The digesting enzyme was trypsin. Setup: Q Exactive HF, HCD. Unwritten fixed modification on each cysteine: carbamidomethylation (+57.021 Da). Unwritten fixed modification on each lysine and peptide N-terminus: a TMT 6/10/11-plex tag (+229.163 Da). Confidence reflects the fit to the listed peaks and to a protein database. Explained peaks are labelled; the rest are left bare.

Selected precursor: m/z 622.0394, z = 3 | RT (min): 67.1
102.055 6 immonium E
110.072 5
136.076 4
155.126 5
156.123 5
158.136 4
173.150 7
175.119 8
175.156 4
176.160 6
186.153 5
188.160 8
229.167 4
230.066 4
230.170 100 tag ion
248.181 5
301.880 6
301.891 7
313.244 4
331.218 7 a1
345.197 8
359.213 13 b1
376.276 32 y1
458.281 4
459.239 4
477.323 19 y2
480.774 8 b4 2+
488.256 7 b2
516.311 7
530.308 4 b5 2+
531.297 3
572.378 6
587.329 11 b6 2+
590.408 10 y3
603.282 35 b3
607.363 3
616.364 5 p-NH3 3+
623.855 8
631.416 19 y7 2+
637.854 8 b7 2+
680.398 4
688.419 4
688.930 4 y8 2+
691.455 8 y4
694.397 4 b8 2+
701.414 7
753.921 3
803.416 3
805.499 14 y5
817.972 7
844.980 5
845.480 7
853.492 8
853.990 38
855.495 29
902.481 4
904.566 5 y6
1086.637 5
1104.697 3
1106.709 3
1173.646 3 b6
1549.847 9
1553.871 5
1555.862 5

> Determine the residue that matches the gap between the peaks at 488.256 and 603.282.
The gap is 115.026, which matches aspartate (D), residue mass 115.027.

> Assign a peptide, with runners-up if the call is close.
EEDKVNTLTK
Confidence: almost certain

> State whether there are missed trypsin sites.
The peptide has 1, after K4.

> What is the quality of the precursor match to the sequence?
m/z (calc) = 622.0380; error = +2.2 ppm.